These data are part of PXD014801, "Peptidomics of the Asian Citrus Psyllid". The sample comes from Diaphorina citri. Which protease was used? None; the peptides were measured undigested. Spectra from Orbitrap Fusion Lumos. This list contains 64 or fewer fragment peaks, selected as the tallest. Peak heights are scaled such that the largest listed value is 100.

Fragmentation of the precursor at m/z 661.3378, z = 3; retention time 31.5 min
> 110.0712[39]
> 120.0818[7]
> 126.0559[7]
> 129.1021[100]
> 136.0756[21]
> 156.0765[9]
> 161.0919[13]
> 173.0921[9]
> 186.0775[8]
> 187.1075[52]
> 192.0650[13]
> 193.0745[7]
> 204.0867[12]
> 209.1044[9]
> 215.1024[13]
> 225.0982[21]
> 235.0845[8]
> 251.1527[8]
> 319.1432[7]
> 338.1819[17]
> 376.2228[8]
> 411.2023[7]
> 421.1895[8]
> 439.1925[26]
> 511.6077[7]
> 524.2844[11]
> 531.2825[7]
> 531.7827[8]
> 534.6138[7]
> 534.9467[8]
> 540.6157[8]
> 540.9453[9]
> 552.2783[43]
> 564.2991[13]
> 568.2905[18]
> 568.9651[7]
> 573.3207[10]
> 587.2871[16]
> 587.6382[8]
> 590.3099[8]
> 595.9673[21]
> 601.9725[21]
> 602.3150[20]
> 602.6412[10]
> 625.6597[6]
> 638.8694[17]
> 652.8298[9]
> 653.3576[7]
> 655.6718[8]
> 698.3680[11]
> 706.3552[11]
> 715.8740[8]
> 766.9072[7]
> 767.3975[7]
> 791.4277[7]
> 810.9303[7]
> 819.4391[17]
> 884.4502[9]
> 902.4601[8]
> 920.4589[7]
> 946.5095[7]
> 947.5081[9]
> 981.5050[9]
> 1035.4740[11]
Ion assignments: 187.1075 = a2, 552.2783 = b5, 110.0712 = imm H, 439.1925 = b4, 136.0756 = imm Y, 338.1819 = internal SHL, 819.4391 = b8, 587.2871 = y6, 215.1024 = b2, 161.0919 = y2, 524.2844 = a5, 1035.4740 = y10, 698.3680 = b13++, 706.3552 = b7, 884.4502 = y17++, 531.7827 = b10++, 655.6718 = parent-NH3+++, 902.4601 = b17-H2O++, 715.8740 = y14++, 421.1895 = b4-H2O, 411.2023 = a4, 920.4589 = y9, 766.9072 = b14++
Peptide: DVSHLPGIKDAYVHSTTAA
Confidence: 0.99
Chemical formula: C87H136N24O29; Monoisotopic mass: 1980.9905 Da; Precursor mass error: +0.5 ppm; Matched intensity: 43%; Cleavages seen: 10 of 18; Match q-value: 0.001; From protein: Protein lingerer-like (LOC103519259, A0A1S3DJZ2); Species: Diaphorina citri